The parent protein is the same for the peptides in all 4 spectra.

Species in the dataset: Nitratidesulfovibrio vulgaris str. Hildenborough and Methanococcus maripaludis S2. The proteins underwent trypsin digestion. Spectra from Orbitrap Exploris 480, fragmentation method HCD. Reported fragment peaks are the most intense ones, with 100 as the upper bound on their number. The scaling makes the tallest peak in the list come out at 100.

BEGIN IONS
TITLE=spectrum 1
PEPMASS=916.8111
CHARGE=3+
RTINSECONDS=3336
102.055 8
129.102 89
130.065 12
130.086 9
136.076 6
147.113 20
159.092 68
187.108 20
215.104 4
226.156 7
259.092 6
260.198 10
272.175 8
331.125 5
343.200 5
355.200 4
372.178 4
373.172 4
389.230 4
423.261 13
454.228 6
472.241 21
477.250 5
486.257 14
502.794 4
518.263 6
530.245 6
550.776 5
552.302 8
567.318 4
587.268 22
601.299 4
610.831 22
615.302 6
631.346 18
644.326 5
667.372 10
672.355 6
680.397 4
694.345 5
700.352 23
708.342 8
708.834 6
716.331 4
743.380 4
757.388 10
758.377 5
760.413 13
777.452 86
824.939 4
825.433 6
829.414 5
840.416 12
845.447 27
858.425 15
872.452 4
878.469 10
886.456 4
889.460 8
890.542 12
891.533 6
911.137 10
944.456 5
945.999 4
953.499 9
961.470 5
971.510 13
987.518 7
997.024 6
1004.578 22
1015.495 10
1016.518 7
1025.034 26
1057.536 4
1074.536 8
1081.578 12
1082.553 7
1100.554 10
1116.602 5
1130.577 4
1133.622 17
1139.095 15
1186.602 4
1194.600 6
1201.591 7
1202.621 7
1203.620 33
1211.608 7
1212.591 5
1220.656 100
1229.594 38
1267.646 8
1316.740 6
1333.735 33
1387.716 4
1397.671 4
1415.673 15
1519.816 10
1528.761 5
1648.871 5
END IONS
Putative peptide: DVKEDIGTIEEWISENLPKEYLK
Match probability: 99%
Fragment annotation: 1220.656 = y(10), 129.102 = y(1)-H2O, 777.452 = y(6), 159.092 = immonium W, 1229.594 = b(11), 1203.620 = y(20)^2, 1333.735 = y(11), 845.447 = y(21)^3, 1025.034 = y(17)^2, 700.352 = b(6), 1004.578 = y(8), 610.831 = y(10)^2, 587.268 = b(5), 472.241 = b(4), 147.113 = y(1), 187.108 = a(2), 631.346 = int(PKEYL), 1133.622 = y(9), 858.425 = b(8), 1139.095 = y(19)^2, 1415.673 = b(12), 486.257 = b(9)^2, 760.413 = y(12)^2, 971.510 = b(9), 423.261 = y(3), 890.542 = y(7), 840.416 = b(8)-H2O, 1081.578 = y(18)^2, 1519.816 = y(12), 667.372 = y(11)^2, 911.137 = prec-NH3^3, 260.198 = y(2), 1100.554 = b(10), 878.469 = y(22)^3, 953.499 = b(9)-H2O, 130.086 = y(1)-NH3, 708.342 = b(12)^2, 1267.646 = y(21)^2, 552.302 = y(4), 889.460 = y(14)^2, 102.055 = immonium E, 226.156 = int(PK), 1082.553 = b(10)-H2O, 987.518 = y(16)-H2O^2, 1016.518 = y(17)-NH3^2, 1201.591 = a(11), 454.228 = b(4)-H2O, 136.076 = immonium Y, 615.302 = b(11)^2, 825.433 = y(13)^2 M+1, 518.263 = int(PKEY), 259.092 = int(EE), 1194.600 = y(20)-H2O^2, 672.355 = a(6), 331.125 = int(SEN), 550.776 = b(10)^2, 343.200 = b(3), 1116.602 = y(9)-NH3, 1528.761 = b(13), 477.250 = b(9)-H2O^2, 1648.871 = y(13), 373.172 = int(KED), 502.794 = y(8)^2, 389.230 = y(6)^2, 945.999 = y(15)^2, 824.939 = y(13)^2, 680.397 = y(5), 215.104 = b(2), 355.200 = int(PKE), 567.318 = y(9)^2, 1397.671 = b(12)-H2O, 1130.577 = y(19)-NH3^2, 372.178 = int(IEE)

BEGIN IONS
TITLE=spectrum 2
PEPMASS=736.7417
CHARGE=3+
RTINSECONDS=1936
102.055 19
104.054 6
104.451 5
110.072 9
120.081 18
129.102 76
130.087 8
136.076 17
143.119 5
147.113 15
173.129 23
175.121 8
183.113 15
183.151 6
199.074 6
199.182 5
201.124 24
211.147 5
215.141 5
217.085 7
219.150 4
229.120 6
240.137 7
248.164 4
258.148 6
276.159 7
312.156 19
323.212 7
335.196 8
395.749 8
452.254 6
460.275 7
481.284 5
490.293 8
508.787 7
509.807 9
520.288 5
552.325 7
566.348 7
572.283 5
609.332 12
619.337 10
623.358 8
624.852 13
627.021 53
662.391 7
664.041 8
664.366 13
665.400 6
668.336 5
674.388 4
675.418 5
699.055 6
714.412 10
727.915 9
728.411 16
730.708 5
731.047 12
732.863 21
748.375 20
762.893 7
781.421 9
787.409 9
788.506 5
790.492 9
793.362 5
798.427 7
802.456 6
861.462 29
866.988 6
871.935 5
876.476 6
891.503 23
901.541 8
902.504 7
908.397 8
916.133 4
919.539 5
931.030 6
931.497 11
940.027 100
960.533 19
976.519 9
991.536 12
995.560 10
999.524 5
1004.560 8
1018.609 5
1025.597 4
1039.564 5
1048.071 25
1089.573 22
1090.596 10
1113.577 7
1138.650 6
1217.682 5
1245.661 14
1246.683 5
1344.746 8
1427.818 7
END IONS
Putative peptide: ISEPPKEPLKEVIEETLEK
Match probability: 99%
Fragment annotation: 940.027 = y(16)^2, 129.102 = y(1)-H2O, 627.021 = y(16)^3, 861.462 = y(7), 1048.071 = y(18)^2, 201.124 = b(2), 891.503 = y(15)^2, 173.129 = a(2), 1089.573 = y(9), 748.375 = y(6), 960.533 = y(8), 312.156 = b(3)-H2O, 102.055 = immonium E, 183.113 = b(2)-H2O, 147.113 = y(1), 624.852 = b(11)^2, 991.536 = b(9), 609.332 = y(10)^2, 931.497 = y(16)-NH3^2, 714.412 = y(12)^2, 995.560 = y(17)-H2O^2, 619.337 = y(5), 781.421 = b(7), 490.293 = y(4), 130.087 = y(1)-NH3, 1004.560 = y(17)^2, 1427.818 = y(12), 662.391 = int(PPKEPL), 217.085 = int(SE), 276.159 = y(2), 323.212 = int(PPK), 199.074 = int(SE-H2O), 258.148 = y(2)-H2O, 699.055 = y(18)^3, 931.030 = y(16)-H2O^2, 183.151 = int(PL-CO), 452.254 = int(EPPK), 229.120 = int(EV), 211.147 = int(PL), 1217.682 = y(10), 1039.564 = y(18)-NH3^2, 215.141 = int(TL), 674.388 = b(12)^2

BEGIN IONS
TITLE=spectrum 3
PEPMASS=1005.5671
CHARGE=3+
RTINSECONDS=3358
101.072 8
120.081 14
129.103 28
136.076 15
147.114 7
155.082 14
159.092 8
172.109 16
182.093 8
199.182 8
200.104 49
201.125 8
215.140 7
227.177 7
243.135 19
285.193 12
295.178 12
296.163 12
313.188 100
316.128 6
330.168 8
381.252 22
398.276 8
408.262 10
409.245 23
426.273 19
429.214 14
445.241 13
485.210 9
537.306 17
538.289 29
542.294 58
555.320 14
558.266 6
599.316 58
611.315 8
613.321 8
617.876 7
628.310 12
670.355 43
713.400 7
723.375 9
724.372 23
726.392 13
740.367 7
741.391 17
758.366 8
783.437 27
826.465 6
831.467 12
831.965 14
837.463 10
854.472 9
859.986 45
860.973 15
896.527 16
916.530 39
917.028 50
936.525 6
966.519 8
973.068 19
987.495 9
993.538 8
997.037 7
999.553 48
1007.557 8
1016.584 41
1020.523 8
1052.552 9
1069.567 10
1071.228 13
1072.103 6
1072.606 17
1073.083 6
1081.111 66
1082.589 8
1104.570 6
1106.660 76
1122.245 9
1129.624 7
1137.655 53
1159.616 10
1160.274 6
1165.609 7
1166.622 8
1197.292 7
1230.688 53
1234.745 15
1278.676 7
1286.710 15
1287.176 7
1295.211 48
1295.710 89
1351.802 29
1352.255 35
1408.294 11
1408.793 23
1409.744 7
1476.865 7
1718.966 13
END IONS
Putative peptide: QALIEWIESIIGGQNQKPILLAGPPGSGK
Match probability: 99%
Fragment annotation: 313.188 = b(3), 1295.710 = y(25)^2 M+1, 1106.660 = y(12), 1081.111 = y(22)^2, 599.316 = y(7), 542.294 = y(6), 1230.688 = y(24)^2, 1137.655 = y(23)^2, 917.028 = y(19)^2 M+1, 200.104 = b(2), 1295.211 = y(25)^2, 999.553 = prec-H2O^3, 859.986 = y(18)^2, 670.355 = y(8), 1016.584 = y(21)^2, 916.530 = y(19)^2, 538.289 = b(5)-NH3, 129.103 = y(1)-H2O, 783.437 = y(9), 409.245 = b(4)-NH3, 724.372 = b(6)-NH3, 1408.793 = y(27)^2 M+1, 426.273 = b(4), 243.135 = int(IE), 973.068 = y(20)^2, 741.391 = b(6), 1072.606 = y(22)-NH3^2, 537.306 = b(5)-H2O, 172.109 = a(2), 896.527 = y(10), 1286.710 = y(25)-NH3^2, 1234.745 = y(13), 555.320 = b(5), 831.965 = y(17)^2 M+1, 429.214 = int(IEW), 155.082 = int(GP), 1718.966 = y(18), 445.241 = y(5), 295.178 = b(3)-H2O, 831.467 = y(17)^2, 296.163 = b(3)-NH3, 285.193 = a(3), 1408.294 = y(27)^2, 408.262 = b(4)-H2O, 837.463 = b(7)-NH3, 854.472 = b(7), 1052.552 = b(9)-H2O, 723.375 = b(6)-H2O, 101.072 = a(1), 199.182 = int(LI-CO), 159.092 = immonium W, 330.168 = int(IES), 398.276 = a(4), 1166.622 = b(10)-NH3, 201.125 = int(SI), 182.093 = b(2)-H2O, 713.400 = a(6), 215.140 = int(IE-CO), 617.876 = y(13)^2, 147.114 = y(1), 227.177 = int(LI), 1476.865 = y(15), 1072.103 = y(22)-H2O^2, 316.128 = int(EW)

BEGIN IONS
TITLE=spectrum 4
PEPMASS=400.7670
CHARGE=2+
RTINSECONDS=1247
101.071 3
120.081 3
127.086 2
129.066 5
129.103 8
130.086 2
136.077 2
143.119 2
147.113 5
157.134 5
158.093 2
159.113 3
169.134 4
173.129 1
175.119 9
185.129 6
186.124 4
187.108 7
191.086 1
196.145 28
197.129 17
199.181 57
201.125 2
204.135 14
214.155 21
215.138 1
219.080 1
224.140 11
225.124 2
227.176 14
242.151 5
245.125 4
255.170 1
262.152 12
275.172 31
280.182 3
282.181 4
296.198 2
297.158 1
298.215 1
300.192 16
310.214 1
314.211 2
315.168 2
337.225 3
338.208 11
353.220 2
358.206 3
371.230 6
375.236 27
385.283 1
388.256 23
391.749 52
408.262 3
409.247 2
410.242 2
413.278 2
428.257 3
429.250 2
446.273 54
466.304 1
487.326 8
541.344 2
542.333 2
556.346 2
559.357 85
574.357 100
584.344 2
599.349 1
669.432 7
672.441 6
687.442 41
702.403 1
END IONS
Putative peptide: ILSVIAGK
Match probability: 99%
Fragment annotation: 574.357 = y(6), 199.181 = a(2), 687.442 = y(7), 275.172 = y(3), 388.256 = y(4), 300.192 = int(LSV), 227.176 = b(2), 204.135 = y(2), 129.103 = y(1)-H2O, 487.326 = y(5), 187.108 = y(2)-NH3, 669.432 = y(7)-H2O, 185.129 = int(IA), 371.230 = y(4)-NH3, 242.151 = int(IAG), 129.066 = int(AG), 147.113 = y(1), 157.134 = int(IA-CO), 282.181 = int(LSV-H2O), 186.124 = y(2)-H2O, 101.071 = int(AG-CO), 201.125 = int(LS), 130.086 = y(1)-NH3, 413.278 = b(4), 314.211 = b(3), 296.198 = b(3)-H2O, 556.346 = y(6)-H2O, 173.129 = int(LS-CO), 385.283 = a(4)

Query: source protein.
Replication factor C large subunit (rfcL, Q6M0E9, Methanococcus maripaludis).

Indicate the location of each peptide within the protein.
QALIEWIESIIGGQNQKPILLAGPPGSGK (24-52), DVKEDIGTIEEWISENLPKEYLK (250-272), ILSVIAGK (408-415), ISEPPKEPLKEVIEETLEK (443-461).

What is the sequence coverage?
16% coverage, from 79 of 486 residues.